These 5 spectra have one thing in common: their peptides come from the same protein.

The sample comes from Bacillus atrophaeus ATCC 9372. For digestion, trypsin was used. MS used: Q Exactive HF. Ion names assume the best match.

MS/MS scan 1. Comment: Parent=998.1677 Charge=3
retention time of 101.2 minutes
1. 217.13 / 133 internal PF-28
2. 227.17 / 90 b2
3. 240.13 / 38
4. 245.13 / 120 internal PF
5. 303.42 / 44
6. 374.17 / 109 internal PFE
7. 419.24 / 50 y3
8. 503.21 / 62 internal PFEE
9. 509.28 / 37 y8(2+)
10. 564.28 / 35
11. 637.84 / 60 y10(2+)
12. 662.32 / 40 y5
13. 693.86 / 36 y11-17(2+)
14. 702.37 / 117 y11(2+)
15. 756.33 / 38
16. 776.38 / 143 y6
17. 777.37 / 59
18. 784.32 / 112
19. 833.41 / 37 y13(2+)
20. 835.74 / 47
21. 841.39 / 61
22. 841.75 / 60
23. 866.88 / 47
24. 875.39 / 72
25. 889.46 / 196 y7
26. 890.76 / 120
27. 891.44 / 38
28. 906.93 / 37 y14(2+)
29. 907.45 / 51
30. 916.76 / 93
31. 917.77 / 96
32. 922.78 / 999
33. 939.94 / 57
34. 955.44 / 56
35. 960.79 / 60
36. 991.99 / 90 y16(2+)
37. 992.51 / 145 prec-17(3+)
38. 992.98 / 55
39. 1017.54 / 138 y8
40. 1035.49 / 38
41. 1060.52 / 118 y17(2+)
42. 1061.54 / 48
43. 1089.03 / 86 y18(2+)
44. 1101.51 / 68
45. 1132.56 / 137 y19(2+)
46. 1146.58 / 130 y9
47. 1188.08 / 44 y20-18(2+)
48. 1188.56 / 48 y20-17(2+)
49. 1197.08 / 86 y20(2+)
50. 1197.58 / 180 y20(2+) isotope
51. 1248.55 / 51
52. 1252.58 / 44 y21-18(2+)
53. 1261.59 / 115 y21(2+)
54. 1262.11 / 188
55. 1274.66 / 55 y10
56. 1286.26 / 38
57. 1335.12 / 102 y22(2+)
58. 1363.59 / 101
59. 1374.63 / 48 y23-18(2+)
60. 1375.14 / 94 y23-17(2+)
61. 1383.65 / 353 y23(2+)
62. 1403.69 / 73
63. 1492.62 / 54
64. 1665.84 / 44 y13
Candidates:
1. LIPFEESGHGLFFDEKEKLNNEIMR (99%)

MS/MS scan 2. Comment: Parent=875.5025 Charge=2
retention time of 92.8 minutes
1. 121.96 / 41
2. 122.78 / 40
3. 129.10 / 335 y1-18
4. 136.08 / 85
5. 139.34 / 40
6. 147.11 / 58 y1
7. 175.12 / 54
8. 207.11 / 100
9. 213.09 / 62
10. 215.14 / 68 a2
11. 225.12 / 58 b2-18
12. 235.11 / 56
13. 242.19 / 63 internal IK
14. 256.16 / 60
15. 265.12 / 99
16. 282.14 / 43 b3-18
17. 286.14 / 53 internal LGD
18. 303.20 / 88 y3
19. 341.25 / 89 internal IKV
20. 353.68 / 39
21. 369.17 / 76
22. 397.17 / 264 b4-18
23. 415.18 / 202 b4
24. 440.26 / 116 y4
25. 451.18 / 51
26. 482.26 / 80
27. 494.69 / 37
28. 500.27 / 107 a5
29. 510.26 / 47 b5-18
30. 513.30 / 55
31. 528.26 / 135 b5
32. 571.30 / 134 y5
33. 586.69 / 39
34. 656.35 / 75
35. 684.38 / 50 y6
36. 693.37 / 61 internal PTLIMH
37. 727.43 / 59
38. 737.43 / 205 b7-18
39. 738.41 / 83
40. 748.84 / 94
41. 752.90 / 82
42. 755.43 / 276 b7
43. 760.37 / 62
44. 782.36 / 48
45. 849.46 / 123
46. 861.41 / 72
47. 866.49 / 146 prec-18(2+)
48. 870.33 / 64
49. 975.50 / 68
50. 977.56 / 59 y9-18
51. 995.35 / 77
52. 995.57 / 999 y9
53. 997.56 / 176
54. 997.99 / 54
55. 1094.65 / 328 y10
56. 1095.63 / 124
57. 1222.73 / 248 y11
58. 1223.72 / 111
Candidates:
1. ELGDIKVPTLIMHGVK (99%)

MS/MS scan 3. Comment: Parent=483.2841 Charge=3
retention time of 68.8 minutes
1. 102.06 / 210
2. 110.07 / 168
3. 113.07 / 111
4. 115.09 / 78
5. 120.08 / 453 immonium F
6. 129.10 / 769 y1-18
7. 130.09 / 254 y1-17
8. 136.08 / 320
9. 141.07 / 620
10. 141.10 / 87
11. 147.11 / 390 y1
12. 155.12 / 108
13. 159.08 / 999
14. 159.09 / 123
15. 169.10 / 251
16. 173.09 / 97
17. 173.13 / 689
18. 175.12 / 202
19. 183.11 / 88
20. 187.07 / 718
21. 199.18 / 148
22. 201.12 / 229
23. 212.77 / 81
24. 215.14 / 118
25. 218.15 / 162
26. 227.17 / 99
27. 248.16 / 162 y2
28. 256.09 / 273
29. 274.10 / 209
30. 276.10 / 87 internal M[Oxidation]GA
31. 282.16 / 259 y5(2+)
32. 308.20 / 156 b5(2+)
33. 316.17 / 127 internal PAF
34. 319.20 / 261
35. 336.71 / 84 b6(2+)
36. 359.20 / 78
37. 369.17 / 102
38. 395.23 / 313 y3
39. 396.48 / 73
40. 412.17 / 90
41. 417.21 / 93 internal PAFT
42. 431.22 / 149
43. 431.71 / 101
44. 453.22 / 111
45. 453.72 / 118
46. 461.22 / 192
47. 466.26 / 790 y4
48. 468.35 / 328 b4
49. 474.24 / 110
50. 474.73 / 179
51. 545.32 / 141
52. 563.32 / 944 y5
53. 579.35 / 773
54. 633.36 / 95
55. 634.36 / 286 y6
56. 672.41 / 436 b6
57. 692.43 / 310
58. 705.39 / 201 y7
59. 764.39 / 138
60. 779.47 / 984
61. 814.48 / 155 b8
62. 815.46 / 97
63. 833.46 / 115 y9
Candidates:
1. KLILM[Oxidation]GAAAPAFTK (99%)
Likely co-fragmented peptide: GESLIFTAK, charge 2, m/z 483.27; its peaks: b2 187.07, y2 218.15, b3 274.10, y3 319.20, y5 579.35, y6 692.43, y7 779.47

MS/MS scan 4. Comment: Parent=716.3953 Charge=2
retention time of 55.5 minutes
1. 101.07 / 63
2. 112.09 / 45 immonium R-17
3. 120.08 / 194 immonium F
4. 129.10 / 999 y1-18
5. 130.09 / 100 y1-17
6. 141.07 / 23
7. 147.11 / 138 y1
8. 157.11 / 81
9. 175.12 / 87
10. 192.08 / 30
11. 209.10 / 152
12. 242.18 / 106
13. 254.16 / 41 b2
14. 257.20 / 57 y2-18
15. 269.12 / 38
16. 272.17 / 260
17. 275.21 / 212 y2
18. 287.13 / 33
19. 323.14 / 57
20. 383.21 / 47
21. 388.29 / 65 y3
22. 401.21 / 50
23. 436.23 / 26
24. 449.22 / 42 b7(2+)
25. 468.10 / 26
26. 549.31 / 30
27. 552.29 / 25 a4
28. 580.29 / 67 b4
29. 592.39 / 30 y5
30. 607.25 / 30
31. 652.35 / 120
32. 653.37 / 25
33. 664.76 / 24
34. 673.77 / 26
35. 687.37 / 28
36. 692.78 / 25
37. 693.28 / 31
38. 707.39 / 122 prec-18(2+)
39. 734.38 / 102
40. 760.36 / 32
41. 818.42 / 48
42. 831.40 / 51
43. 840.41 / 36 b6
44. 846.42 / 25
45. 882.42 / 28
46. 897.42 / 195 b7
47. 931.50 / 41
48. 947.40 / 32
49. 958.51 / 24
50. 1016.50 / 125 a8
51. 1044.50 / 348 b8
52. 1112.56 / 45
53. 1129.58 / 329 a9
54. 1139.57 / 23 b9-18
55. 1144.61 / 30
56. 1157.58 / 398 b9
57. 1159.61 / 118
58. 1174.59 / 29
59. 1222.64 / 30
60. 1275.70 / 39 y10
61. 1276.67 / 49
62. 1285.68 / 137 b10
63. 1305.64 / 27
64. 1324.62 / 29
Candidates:
1. RPYYPYGFLKK (99%)
Likely co-fragmented peptide: AHNILM[Oxidation]PTFSQR, charge 2, m/z 715.87; its peaks: y1 175.12, b2 209.10, b3 323.14, b4 436.23, b5 549.31, y7 882.42

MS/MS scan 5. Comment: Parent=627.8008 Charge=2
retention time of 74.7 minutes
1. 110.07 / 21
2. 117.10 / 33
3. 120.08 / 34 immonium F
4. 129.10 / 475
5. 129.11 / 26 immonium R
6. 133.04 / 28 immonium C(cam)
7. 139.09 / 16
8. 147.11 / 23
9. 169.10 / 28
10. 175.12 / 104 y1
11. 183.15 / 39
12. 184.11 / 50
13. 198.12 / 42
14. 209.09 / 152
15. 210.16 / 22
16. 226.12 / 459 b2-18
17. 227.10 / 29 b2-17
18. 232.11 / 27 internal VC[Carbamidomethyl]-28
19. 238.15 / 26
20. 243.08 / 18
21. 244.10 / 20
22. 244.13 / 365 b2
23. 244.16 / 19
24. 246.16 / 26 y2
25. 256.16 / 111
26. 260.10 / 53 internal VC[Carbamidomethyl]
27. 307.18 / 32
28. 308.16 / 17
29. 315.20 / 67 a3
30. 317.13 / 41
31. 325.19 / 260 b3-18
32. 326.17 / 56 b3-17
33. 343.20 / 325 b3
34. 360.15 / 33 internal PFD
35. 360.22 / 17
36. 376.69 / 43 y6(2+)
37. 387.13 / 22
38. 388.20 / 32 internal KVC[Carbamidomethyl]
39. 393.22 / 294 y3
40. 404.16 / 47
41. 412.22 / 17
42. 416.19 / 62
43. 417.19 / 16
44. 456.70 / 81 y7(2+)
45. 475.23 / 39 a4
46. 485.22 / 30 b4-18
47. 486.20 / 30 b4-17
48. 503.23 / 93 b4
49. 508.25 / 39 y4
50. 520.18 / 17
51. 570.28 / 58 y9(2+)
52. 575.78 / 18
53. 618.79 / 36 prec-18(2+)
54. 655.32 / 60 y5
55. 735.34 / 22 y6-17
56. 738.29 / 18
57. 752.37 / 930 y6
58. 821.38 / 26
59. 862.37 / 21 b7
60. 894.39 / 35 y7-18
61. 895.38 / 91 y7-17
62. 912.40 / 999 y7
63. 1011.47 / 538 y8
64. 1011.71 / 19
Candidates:
1. DKVC[Carbamidomethyl]PFDFAR (99%)

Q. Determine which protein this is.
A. Hydrolase (BATR1942_03085, A0ABN3Z6U3).

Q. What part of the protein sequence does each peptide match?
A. KLILMGAAAPAFTK (116-129), RPYYPYGFLKK (130-140), ELGDIKVPTLIMHGVK (204-219), DKVCPFDFAR (220-229), LIPFEESGHGLFFDEKEKLNNEIMR (240-264).

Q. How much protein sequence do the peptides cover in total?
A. A total of 76 of 267 residues (28%).